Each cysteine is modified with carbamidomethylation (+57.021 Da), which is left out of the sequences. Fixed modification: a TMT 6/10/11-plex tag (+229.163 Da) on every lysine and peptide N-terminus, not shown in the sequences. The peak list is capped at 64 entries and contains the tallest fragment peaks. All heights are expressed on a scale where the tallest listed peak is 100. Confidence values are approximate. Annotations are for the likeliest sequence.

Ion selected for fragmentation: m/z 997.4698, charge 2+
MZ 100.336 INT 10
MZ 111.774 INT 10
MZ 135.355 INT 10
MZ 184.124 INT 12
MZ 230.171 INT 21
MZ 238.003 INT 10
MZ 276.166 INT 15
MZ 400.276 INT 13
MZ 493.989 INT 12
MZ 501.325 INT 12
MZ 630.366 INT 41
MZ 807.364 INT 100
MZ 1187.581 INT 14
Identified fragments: 276.166 -> y2, 807.364 -> y7, 400.276 -> b2, 501.325 -> b3, 630.366 -> b4, 1187.581 -> b10, 230.171 -> tag ion
Peptide matches: {"GLTEPNSGSDPSSMETR": "90%"}
Precursor mass error: -0.5 ppm
Cleavages seen: 5 of 16
Protein match: Glutaryl-CoA dehydrogenase, mitochondrial (GCDH, Q92947)
Location: 178-194
Organism: Homo sapiens
Precursor neutral mass: 1992.925 Da

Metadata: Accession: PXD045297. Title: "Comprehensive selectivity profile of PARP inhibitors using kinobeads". Derived from Homo sapiens. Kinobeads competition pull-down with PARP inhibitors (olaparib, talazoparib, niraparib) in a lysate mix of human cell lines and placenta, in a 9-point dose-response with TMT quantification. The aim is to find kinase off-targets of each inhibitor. Experimental condition: material: lysate mix of HEK293, K-562, HepG2 cells and placenta; method: kinobeads pull-down, TMT labelled. Proteins were subjected to digestion with trypsin.